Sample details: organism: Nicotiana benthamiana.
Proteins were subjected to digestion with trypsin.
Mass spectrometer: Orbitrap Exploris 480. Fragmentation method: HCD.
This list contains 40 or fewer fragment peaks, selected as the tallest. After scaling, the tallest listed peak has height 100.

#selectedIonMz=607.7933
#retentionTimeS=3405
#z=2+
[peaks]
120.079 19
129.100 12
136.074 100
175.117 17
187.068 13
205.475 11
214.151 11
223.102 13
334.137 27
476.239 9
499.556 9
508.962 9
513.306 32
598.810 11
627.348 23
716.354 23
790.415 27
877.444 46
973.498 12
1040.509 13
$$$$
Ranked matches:
1. SSYSYNPQIR, probability 99%
PTMs: none
Theoretical neutral mass: 1213.5728 Da
Error: -0.6 ppm
Matched intensity: 59%
Bond coverage: 6 of 9
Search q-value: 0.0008
Precursor neutral mass: 1213.572 Da
Residues the ladder does not order: P7-I9
Identified fragments: {"175.117": "y1", "513.306": "y4", "627.348": "y5", "790.415": "y6", "877.444": "y7", "1040.509": "y8", "136.074": "Imm-Y"}